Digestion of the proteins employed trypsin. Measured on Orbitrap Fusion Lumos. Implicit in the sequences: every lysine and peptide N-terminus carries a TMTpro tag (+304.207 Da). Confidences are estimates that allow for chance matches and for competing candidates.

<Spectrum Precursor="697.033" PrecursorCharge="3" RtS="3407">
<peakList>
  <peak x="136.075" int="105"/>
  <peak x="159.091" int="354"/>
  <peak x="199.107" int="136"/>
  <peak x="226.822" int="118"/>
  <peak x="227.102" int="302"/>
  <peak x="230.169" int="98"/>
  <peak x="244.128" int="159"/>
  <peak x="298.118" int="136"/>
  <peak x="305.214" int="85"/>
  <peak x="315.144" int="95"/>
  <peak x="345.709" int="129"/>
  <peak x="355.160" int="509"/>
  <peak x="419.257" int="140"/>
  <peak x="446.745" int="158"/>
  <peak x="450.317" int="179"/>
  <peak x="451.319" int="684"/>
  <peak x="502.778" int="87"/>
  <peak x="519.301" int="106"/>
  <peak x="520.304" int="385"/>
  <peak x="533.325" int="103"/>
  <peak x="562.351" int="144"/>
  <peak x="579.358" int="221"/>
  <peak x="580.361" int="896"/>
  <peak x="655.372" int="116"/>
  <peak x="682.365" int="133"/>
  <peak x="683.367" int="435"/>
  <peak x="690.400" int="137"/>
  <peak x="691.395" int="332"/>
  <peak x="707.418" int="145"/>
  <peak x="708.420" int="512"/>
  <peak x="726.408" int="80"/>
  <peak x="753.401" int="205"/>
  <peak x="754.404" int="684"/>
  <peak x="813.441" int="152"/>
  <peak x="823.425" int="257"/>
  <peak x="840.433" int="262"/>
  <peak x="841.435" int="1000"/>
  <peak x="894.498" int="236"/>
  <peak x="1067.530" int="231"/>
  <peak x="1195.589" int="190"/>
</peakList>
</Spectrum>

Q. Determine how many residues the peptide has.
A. 12 residues.

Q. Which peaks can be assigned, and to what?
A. 841.435: b5, 580.361: y2, 451.319: y1, 754.404: b4, 708.420: y3, 355.160: int(PEQ), 683.367: b3, 520.304: b2, 159.091: imm(W), 691.395: y3-NH3, 227.102: int(PE), 823.425: b5-H2O, 894.498: y4, 1067.530: b7, 1195.589: b8, 813.441: a5, 562.351: y2-H2O, 419.257: b1, 199.107: int(PE-CO), 345.709: y3-H2O++, 655.372: a3, 136.075: imm(Y), 315.144: int(QW), 502.778: y5-H2O++, 305.214: intact tag, 726.408: a4

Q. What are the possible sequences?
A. NTYASPEQWQEK, 0.99

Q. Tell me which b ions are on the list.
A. b1, b2, b3, b4, b5, b7 and b8.

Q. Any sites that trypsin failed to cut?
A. No.

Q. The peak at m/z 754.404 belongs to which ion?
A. The ion observed at m/z 754.404 is b4. It represents the first 4 residues (NTYA), charge 1+.

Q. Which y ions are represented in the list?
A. y1, y2, y3 and y4.